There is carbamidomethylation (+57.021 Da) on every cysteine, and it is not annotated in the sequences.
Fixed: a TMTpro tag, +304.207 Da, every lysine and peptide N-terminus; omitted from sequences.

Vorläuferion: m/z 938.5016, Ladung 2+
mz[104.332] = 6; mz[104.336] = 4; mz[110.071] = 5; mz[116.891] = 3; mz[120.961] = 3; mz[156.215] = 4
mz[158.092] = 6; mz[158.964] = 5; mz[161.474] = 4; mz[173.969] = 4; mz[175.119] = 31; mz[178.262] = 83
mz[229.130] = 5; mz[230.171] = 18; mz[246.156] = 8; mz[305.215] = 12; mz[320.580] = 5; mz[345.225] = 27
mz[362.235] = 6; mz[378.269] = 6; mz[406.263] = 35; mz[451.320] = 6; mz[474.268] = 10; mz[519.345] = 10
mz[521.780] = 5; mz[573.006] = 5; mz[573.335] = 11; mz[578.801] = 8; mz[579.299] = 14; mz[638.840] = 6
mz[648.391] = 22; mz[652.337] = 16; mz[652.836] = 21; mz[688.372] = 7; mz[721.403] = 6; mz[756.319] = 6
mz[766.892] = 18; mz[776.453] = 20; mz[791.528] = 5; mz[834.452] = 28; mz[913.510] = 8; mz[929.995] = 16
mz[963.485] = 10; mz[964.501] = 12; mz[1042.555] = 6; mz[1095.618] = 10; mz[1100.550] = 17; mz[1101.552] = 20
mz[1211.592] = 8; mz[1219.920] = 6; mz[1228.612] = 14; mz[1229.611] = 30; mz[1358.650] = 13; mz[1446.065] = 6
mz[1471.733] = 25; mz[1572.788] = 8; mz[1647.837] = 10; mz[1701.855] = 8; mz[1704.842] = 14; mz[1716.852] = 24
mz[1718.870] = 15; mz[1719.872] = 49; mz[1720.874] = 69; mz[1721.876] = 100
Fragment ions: 175.119 = y1; 246.156 = y2; 345.225 = y3; 474.268 = y4; 573.335 = y5; 834.452 = y7; 963.485 = y8; 1100.550 = y9; 1228.612 = y10; 406.263 = b1; 519.345 = b2; 648.391 = b3; 776.453 = b4; 913.510 = b5; 1042.555 = b6; 521.780 = b6²⁺; 578.801 = b7²⁺; 652.337 = b8²⁺; 158.092 = y1-NH3; 229.130 = y2-NH3; 1211.592 = y10-NH3; 378.269 = a1; 929.995 = p-NH3²⁺; 110.071 = imm H; 305.215 = cleaved tag; 652.836 = b8²⁺+i; 1101.552 = y9+i
Sequences that fit:
1. TLEQHENFVEVAR	99%
PTMs: only the fixed ones
Mass error: +4.0 ppm
Explained intensity: 38%
Cleavages seen: 12 of 12
Organism: Mus musculus
Precursor neutral mass: 1874.989 Da
Residues whose order the peaks leave open: none

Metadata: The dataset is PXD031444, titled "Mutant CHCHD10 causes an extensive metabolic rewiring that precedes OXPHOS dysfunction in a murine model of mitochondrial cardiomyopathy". The analysed material came from Mus musculus. Recorded for this sample: material: heart. The peptides come from proteins digested with trypsin. Which instrument and fragmentation? Orbitrap Fusion Lumos and HCD.